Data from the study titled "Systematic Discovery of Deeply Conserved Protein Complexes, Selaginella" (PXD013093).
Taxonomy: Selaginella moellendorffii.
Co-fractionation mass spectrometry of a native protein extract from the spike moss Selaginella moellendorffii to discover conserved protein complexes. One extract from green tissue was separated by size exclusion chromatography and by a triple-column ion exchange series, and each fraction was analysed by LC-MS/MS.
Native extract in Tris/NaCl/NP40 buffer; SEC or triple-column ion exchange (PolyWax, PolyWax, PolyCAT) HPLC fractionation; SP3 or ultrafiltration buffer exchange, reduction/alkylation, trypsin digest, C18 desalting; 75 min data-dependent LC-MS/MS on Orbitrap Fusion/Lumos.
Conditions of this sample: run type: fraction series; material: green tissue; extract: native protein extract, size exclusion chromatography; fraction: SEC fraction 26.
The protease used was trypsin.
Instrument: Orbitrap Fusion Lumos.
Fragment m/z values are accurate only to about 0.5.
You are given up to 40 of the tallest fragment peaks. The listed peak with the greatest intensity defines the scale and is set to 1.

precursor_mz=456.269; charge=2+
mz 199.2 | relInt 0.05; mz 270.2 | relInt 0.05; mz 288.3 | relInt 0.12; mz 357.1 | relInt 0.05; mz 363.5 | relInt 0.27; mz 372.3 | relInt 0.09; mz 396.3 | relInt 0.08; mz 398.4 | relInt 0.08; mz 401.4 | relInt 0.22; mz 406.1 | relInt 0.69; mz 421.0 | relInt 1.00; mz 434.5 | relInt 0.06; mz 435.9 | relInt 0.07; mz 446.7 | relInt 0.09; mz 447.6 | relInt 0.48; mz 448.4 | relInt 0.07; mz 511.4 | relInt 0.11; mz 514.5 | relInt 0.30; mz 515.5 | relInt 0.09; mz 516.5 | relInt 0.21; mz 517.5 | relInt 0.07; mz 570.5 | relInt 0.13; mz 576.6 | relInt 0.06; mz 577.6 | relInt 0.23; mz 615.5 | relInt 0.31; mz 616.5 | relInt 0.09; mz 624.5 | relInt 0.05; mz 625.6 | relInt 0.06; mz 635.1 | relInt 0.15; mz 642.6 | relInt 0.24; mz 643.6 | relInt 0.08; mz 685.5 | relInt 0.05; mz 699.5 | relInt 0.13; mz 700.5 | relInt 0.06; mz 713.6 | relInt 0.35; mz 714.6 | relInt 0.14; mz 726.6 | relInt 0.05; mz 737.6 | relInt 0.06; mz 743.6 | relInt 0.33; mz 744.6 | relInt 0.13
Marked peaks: 288.3 (y2 +LR), 401.4 (y3 +I), 516.5 (y4 +D), 615.5 (y5 +V), 743.6 (y6 +Q), 372.3 (y6^2+), 421.0 (y7^2+ +P), 396.3 (b4), 511.4 (b5 +D), 624.5 (b6 +I), 737.6 (b7 +L), 270.2 (y2-H2O), 726.6 (y6-NH3), 363.5 (y6-H2O^2+), 447.6 (precursor-H2O^2+), 517.5 (y4 13C), 616.5 (y5 13C), 744.6 (y6 13C)
Interpretation: APQVDILR
Conf.: high, 99%
Mods: none
Calculated monoisotopic mass: 910.5236 Da
Backbone bonds with an ion: 7 of 7
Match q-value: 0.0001
Precursor neutral mass: 910.523 Da
Stretches of unproven order: none